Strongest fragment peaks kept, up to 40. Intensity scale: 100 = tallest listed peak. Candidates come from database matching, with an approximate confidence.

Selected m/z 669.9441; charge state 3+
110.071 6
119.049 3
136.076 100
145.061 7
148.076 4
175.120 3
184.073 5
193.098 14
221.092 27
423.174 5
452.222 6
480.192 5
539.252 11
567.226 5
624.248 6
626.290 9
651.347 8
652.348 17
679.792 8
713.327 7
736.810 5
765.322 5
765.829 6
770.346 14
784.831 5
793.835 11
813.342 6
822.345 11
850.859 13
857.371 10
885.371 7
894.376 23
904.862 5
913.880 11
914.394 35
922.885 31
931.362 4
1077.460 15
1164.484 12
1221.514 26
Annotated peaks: y(1) +R (175.120) | y(4) +GGY (452.222) | y(5) +S (539.252) | y(6) +S (626.290) | y(7) +S (713.327) | y(8) +G (770.346) | y(9) +S (857.371) | y(10) +G (914.394) | y(11) +Y (1077.460) | y(12) +S (1164.484) | y(13) +G (1221.514) | y(14)++ +H (679.792) | y(16)++ +GG (736.810) | y(17)++ +G (765.322) | y(18)++ +G (793.835) | y(19)++ +G (822.345) | y(20)++ +G (850.859) | y(21)++ +S (894.376) | y(22)++ +G (922.885) | b(2) +YG (221.092) | b(12) (931.362) | y(18)-H2O++ (784.831) | y(19)-H2O++ (813.342) | y(21)-H2O++ (885.371) | y(22)-H2O++ (913.880) | b(14)-H2O++ (567.226) | a(2) (193.098) | internal-GS (145.061) | imm(H) (110.071) | imm(Y) (136.076) | y(17)++ isotope (765.829)
Ranked matches:
  YGSGGGGGGHGSYGSGSSSGGYR: high, 99%
PTMs: none | Intensity explained: 89% | Bond coverage: 19 of 22 | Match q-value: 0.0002 | Protein: Keratin, type II cytoskeletal 1 (KRT1, P04264) | Residues: 566-588 | Taxon: Homo sapiens | Neutral mass: 2006.810 Da | Cleavage: one end was not made by the enzyme

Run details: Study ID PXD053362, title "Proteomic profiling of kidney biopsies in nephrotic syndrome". The sample analysed here came from Homo sapiens. Sample details: material: laser-microdissected kidney biopsy tissue (FFPE); clinical group: idiopathic nephrotic syndrome. For digestion, trypsin was used. Fragmentation: HCD; instrument: Orbitrap Exploris 480.